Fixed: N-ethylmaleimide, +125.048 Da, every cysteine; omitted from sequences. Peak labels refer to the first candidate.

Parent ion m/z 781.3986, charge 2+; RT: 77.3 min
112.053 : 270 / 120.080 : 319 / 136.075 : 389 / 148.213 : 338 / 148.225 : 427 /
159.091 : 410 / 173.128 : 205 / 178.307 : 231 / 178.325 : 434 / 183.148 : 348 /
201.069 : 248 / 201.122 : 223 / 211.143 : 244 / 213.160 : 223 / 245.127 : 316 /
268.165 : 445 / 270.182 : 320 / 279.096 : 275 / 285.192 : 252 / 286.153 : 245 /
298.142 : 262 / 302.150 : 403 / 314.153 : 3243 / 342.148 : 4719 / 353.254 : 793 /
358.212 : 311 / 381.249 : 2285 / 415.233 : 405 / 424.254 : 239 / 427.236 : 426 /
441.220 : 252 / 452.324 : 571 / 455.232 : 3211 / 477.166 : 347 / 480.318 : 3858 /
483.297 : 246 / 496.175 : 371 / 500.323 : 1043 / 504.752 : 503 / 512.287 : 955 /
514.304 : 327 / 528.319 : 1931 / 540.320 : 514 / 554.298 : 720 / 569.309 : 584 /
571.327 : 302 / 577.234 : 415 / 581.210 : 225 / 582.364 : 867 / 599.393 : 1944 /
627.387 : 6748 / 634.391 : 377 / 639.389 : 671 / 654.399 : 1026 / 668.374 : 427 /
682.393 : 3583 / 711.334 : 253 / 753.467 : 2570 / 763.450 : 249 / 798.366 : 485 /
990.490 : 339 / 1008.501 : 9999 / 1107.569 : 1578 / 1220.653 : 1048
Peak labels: y(6) = 711.33, y(7) +S = 798.37, y(9) +PL = 1008.50, y(9) 2+ = 504.75, y(10) +V = 1107.57, y(11) +I = 1220.65, b(2) +CL = 342.15, b(3) +I = 455.23, b(4) +V = 554.30, y(9)-H2O = 990.49, a(1) = 201.07, a(2) = 314.15, a(3) = 427.24, Imm-F = 120.08
Candidate sequences:
* CLIVPLSSNSEFK (prob. 0.75)
Precursor neutral mass: 1560.783 Da

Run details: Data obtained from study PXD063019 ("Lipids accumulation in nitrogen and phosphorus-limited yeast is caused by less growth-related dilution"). Species in the dataset: Yarrowia lipolytica and Rhodotorula toruloides. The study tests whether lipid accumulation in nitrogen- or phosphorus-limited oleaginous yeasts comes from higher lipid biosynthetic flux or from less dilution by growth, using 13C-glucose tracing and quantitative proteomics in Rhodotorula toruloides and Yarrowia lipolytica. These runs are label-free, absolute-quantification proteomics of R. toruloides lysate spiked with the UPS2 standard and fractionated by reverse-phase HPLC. Conditions of this sample: strain: IFO0880; material: cells; method: label-free data-dependent acquisition, Orbitrap Fusion Lumos. The proteins had been digested by trypsin. Dissociation method: HCD.